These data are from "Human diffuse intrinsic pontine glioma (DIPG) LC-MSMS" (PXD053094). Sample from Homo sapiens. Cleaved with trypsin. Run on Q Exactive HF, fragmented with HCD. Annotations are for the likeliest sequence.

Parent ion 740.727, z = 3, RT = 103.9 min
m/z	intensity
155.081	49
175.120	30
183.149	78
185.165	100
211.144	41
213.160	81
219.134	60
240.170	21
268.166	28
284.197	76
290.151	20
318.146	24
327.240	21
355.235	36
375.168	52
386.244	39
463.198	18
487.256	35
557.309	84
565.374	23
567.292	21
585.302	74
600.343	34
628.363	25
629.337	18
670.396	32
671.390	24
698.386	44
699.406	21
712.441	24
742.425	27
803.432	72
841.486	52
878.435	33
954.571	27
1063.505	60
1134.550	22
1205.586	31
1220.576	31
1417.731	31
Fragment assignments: y2 +IS = 219.134, y8 = 803.432, b2 +LV = 213.160, b3 +A = 284.197, b4 +A = 355.235, b6 +PL = 565.374, b7 +F = 712.441, b8 +E = 841.486, b9 +L = 954.571, b13 = 1417.731, a2 = 185.165, a4 = 327.240, GPI internal = 268.166, PGY internal = 318.146, PGYG internal = 375.168, PLFE internal = 487.256, PGYGPI internal = 585.302, PLFEL internal = 600.343
Plausible peptides:
#1 LVAAPLFELYDNAPGYGPIIS, 90%
Modified residues: none; Elemental formula: C106H158N22O30; Theoretical neutral mass: 2219.1514 Da; Intensity explained: 52%; From protein: Cleavage and polyadenylation specificity factor subunit 5 (NUDT21, O43809); Location: 193-213; Protein's organism: Homo sapiens; Residues whose order the peaks leave open: L1-V2, P5-L6, Y10-A13, P14-I19, I20-S21